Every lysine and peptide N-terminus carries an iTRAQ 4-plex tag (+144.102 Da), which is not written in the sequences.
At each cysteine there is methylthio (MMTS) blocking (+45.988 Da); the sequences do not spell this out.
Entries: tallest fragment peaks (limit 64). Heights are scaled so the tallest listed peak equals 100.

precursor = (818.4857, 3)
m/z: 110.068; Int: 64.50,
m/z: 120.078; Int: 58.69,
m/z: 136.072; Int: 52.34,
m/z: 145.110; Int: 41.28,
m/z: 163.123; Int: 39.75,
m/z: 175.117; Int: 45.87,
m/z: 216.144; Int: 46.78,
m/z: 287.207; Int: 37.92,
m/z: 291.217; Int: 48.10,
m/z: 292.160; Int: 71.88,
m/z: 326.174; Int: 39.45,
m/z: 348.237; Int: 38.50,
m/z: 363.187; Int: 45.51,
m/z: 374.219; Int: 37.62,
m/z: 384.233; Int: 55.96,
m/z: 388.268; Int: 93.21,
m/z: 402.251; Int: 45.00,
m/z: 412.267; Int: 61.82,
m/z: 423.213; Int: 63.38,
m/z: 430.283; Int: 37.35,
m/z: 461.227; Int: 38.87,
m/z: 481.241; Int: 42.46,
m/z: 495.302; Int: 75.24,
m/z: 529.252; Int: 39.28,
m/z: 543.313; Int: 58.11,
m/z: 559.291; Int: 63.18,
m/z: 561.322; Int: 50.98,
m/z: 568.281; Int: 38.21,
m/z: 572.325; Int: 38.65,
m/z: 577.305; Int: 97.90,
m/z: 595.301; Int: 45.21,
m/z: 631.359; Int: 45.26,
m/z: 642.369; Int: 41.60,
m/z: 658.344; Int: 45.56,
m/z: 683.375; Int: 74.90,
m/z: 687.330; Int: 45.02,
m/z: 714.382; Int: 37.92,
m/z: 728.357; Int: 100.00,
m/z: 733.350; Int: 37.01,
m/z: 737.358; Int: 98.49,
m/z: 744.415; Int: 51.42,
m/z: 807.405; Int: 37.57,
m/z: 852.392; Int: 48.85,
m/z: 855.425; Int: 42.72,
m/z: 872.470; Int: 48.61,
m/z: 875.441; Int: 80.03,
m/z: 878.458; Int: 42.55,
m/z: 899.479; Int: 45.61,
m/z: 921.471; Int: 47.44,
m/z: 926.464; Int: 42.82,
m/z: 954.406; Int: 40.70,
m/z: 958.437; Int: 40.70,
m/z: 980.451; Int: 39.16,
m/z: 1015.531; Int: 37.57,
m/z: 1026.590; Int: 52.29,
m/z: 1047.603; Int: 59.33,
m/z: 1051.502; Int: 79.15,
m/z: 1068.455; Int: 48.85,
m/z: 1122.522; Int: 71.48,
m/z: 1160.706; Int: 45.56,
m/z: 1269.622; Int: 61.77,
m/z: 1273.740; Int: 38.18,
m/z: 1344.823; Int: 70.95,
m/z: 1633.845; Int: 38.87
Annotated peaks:
175.117	y1
1047.603	y8
1273.740	y10
1344.823	y11
1026.590	y18²⁺
216.144	b1
402.251	b3
572.325	y9-NH3²⁺
384.233	b3-H2O
145.110	cleaved tag
Likeliest peptide: AVSPPIDATLALLGKEETLAR
Reliability: probable
Modified residues: only the fixed ones
Molecular formula: C104[13C]6H189N27[15N]2O33
Precursor mass error: +8.5 ppm
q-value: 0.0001
Source protein: Glutamate--tRNA ligase 1 (gltX1, B5EMF9)
Location: 438-458

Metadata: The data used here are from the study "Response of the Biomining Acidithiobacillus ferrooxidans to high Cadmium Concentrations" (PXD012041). Derived from Acidithiobacillus ferrooxidans ATCC 53993. Sample details: strain: ATCC 53993; material: cells; itraq mix: control (114), adapted to 100 mM CdSO4 (115), 60 min shock in 75 mM CdSO4 (116). Proteolytic enzyme: trypsin. What were the spectra measured on? TripleTOF 5600.